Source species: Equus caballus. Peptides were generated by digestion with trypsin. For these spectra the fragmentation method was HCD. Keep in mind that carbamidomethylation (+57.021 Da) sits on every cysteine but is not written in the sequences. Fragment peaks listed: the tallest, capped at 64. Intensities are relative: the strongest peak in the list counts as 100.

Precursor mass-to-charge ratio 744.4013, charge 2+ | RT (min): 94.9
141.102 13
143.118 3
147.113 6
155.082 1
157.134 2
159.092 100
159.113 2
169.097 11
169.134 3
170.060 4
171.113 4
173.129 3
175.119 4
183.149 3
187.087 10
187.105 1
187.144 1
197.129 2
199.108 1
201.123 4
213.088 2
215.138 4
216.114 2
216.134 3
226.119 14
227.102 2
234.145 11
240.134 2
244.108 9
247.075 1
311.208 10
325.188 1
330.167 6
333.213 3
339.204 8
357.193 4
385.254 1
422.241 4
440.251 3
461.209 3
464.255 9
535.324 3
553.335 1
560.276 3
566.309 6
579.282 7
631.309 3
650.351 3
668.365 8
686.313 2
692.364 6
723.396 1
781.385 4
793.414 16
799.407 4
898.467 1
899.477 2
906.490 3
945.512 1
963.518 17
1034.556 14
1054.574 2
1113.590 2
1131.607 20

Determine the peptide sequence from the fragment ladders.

A precursor at m/z 744.4013 with charge 2+ means a neutral mass of 1486.788 Da.

The y series goes from the C-terminus, and its starting value is water plus a proton (19.018):
y1 147.113: +128.095 = K
y2 234.145: +87.032 = S
y3 333.213: +99.068 = V
y4 464.255: +131.042 = M
y5 579.282: +115.027 = D
y6 692.364: +113.082 = L/I
y7 793.414: +101.050 = T
y8 906.490: +113.076 = L/I
y9 963.518: +57.028 = G
y10 1034.556: +71.038 = A
y11 1131.607: +97.051 = P
Spacing between the final y ion and MH+: 356.19 = a gap, not read here

Start at 1.007 (a proton) and follow the b series from the N-terminus:
b2 171.113: +170.106 = a gap that may be A + V, or G + L/I (this step gives no order)
b3 357.193: +186.080 = W

Putting the steps together: [170.106 Da]WPAGLTLDMVSK. This is not a full sequence. Leu and Ile weigh the same, so both are written L.

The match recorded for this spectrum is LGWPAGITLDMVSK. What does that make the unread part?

Gap 170.106 -> LG (170.106)
Whole peptide: calculated 1486.785 Da, measured 1486.788.

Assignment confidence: 0.99
Annotation: internal-PA-CO = 141.102, a2 = 143.118, y1 = 147.113, Imm-W = 159.092, internal-PA = 169.097, b2 = 171.113, internal-IT-CO = 187.144, internal-IT-H2O = 197.129, internal-IT = 215.138, internal-GW-CO = 216.114, y2-H2O = 216.134, internal-PAG = 226.119, y2 = 234.145, internal-GW = 244.108, internal-DM = 247.075, internal-TLD = 330.167, y3 = 333.213, internal-PAGI = 339.204, b3 = 357.193, internal-PAGIT = 440.251, internal-TLDM = 461.209, y4 = 464.255, internal-PAGITL = 553.335, y11^2 = 566.309, y5 = 579.282, y6 = 692.364, y7 = 793.414, y8 = 906.490, y9-H2O = 945.512, y9 = 963.518, y10 = 1034.556, y11-H2O = 1113.590, y11 = 1131.607